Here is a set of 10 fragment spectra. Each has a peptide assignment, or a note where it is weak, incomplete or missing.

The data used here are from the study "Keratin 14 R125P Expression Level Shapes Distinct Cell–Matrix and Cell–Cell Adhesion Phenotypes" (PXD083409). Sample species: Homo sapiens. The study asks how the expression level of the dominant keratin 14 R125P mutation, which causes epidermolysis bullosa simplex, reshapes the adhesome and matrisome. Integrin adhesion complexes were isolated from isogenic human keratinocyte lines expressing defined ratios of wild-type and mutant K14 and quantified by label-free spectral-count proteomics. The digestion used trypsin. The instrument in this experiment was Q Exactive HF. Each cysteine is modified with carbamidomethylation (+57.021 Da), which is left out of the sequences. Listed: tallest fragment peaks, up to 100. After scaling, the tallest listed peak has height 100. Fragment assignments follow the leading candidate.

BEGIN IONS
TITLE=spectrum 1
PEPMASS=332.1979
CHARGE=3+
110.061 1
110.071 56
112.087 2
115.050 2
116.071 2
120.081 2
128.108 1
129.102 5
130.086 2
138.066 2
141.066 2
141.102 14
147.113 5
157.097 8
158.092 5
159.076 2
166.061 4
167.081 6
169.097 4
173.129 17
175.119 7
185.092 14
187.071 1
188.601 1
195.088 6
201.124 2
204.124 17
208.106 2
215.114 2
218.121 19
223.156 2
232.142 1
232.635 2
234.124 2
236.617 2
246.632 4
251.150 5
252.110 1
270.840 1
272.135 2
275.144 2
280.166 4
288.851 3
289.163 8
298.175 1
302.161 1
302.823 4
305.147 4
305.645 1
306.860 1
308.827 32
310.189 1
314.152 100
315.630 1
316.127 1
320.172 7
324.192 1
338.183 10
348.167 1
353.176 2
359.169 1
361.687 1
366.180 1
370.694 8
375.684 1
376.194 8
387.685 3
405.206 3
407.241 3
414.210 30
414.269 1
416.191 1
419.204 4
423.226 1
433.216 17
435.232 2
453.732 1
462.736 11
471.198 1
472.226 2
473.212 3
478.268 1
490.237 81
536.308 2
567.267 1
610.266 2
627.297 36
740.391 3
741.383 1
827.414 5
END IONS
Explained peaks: none
ID: unidentified

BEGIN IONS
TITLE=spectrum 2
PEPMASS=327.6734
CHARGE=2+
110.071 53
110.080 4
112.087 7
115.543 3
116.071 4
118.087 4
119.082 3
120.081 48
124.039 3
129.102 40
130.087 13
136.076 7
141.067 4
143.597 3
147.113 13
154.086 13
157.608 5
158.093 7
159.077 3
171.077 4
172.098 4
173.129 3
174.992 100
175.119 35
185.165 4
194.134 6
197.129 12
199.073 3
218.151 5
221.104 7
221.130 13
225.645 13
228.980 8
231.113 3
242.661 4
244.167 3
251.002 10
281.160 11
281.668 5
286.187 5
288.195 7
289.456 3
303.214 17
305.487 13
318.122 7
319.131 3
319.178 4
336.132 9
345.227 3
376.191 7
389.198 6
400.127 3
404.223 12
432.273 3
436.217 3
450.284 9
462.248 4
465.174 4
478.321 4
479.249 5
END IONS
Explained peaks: none
ID: no peptide assigned

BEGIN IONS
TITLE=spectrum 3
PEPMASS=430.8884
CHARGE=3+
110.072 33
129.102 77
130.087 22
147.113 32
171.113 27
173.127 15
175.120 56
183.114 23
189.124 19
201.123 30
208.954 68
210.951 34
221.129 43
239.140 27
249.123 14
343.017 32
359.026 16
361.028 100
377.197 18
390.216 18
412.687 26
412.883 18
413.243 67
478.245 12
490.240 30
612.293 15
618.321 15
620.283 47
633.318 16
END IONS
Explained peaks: none
ID: no reliable match

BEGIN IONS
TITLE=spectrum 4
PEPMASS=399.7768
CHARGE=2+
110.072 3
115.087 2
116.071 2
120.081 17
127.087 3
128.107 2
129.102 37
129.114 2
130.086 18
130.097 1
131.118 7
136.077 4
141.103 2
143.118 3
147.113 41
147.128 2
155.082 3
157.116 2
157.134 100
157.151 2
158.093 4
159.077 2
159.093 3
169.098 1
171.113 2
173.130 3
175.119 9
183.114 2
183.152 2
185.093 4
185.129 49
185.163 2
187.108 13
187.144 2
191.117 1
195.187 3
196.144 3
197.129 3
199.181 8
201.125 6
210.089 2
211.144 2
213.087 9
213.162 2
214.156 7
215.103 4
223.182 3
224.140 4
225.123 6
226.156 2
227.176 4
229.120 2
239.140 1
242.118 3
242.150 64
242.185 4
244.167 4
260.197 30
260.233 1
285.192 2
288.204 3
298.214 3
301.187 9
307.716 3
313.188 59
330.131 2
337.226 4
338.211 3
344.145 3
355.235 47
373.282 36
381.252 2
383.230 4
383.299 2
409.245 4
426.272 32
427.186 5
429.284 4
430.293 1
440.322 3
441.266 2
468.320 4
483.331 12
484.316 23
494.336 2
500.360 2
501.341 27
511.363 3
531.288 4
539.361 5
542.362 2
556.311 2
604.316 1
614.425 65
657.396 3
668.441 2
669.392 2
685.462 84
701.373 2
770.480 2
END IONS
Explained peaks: [(147.113, "y1 +K"), (260.197, "y2 +L"), (373.282, "y3 +L"), (501.341, "y4 +Q"), (614.425, "y5 +I"), (307.716, "y5^2"), (685.462, "y6 +A"), (185.129, "b2 +LA"), (298.214, "b3 +I"), (426.272, "b4 +Q"), (539.361, "b5 +L"), (129.102, "y1-H2O"), (130.086, "y1-NH3"), (242.185, "y2-H2O"), (483.331, "y4-H2O"), (484.316, "y4-NH3"), (668.441, "y6-NH3"), (409.245, "b4-NH3"), (157.134, "a2"), (511.363, "a5"), (199.181, "internal-LL-CO"), (214.156, "internal-IQ-CO"), (227.176, "internal-LL"), (242.150, "internal-IQ"), (313.188, "internal-AIQ"), (355.235, "internal-IQL"), (468.320, "internal-IQLL")]
ID: LAIQLLK (0.75) or LALQIIK (0.20)
These differ only by I and L, which have the same mass.

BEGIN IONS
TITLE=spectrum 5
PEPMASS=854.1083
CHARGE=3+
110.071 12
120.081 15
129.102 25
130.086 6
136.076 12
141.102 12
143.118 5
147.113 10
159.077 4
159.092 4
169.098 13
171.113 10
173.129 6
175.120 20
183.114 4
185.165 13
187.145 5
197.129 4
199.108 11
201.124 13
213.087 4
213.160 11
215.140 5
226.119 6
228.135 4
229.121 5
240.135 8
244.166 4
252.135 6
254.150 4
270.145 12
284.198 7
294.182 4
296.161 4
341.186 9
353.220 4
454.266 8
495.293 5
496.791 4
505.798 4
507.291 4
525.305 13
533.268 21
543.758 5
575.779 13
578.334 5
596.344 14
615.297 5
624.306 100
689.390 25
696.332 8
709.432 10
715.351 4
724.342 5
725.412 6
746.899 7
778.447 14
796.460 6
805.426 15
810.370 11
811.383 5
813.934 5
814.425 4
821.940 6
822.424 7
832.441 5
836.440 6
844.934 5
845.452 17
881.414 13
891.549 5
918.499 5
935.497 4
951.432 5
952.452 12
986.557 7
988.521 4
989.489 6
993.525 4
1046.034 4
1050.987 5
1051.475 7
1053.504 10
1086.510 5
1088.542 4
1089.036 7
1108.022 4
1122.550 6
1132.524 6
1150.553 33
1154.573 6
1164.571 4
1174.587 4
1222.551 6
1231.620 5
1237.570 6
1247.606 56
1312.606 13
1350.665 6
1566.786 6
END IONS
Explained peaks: [(175.120, "y1 +R"), (533.268, "y5"), (696.332, "y6 +Y"), (810.370, "y7 +N"), (881.414, "y8 +A"), (952.452, "y9 +A"), (1053.504, "y10 +T"), (1150.553, "y11 +P"), (575.779, "y11^2"), (1247.606, "y12 +P"), (624.306, "y12^2"), (199.108, "b2 +TP"), (270.145, "b3 +A"), (341.186, "b4 +A"), (454.266, "b5 +L"), (525.305, "b6 +A"), (596.344, "b7 +A"), (709.432, "b8 +L"), (796.460, "b9 +S"), (615.297, "y12-H2O^2"), (252.135, "b3-H2O"), (507.291, "b6-H2O"), (578.334, "b7-H2O"), (778.447, "b9-H2O"), (171.113, "a2"), (141.102, "internal-PA-CO"), (159.077, "internal-TG"), (169.098, "internal-PA"), (173.129, "internal-LS-CO"), (183.114, "internal-LS-H2O"), (187.145, "internal-LT-CO"), (197.129, "internal-LT-H2O"), (201.124, "internal-LS"), (215.140, "internal-LT"), (240.135, "internal-PAA"), (296.161, "internal-TPP"), (353.220, "internal-PAAL"), (495.293, "internal-PAALAA"), (136.076, "immonium Y")]
ID: TPAALAALSLTGSGTPPTAANYPSSSR at M+1 (0.90)

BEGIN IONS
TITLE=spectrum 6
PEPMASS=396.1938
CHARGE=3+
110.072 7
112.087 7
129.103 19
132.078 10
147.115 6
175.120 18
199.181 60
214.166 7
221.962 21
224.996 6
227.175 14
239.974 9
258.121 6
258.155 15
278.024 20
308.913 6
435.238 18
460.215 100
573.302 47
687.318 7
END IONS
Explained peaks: none
ID: none found

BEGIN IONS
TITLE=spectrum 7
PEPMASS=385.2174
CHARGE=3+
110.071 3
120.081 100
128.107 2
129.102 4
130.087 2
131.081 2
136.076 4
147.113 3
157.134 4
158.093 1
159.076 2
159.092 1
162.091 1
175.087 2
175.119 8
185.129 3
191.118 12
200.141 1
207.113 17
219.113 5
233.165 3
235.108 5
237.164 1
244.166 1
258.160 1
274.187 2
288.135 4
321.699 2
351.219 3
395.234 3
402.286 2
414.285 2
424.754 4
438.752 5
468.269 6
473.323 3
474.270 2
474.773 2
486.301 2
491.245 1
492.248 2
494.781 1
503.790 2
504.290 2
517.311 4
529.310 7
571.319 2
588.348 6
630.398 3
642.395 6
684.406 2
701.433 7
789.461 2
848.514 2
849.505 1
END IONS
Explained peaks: none
ID: unidentified

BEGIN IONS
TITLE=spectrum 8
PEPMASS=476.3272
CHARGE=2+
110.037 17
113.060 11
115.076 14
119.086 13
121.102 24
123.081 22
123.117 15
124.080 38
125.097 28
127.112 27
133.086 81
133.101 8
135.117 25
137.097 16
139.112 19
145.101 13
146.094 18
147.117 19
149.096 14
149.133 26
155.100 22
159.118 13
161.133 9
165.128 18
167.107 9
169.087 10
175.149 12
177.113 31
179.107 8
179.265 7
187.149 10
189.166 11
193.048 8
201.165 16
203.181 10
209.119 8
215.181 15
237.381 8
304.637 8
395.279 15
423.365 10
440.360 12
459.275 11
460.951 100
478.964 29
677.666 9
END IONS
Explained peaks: none
ID: not identified

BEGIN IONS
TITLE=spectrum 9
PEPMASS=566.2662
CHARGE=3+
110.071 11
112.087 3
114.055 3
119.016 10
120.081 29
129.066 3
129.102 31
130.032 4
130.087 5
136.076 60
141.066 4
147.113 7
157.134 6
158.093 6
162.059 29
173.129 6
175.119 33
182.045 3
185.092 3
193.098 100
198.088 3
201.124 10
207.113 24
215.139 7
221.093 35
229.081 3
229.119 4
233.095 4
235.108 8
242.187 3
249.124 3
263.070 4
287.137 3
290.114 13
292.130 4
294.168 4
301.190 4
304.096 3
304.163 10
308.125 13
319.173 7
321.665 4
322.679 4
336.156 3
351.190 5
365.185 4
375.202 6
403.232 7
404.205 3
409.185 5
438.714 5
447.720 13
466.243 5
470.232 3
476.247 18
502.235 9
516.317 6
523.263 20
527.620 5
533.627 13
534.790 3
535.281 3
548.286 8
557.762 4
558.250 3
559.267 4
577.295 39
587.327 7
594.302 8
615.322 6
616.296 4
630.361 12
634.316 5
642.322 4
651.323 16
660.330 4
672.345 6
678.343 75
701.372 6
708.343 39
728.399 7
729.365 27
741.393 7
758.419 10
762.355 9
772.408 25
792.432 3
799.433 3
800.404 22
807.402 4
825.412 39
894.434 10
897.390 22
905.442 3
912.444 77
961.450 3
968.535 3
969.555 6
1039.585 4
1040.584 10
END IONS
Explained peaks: none
ID: unknown

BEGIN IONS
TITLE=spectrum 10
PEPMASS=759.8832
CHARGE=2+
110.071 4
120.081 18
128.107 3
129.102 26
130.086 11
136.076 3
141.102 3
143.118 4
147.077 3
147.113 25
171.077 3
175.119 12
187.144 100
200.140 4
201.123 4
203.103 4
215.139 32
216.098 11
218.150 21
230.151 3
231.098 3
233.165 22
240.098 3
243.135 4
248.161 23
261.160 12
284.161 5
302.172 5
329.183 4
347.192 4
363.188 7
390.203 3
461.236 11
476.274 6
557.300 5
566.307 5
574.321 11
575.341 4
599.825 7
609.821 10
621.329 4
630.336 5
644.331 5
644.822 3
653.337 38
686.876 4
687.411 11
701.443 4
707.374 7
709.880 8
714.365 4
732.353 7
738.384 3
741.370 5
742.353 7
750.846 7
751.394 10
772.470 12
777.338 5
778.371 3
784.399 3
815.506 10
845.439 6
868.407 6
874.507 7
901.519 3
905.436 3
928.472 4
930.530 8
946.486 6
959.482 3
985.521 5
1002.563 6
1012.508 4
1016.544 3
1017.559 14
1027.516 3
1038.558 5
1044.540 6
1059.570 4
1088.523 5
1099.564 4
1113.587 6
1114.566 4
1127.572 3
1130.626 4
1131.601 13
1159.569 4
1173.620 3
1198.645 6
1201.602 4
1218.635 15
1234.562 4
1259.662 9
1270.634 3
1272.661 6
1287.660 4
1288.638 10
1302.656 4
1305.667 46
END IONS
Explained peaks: none
ID: unassigned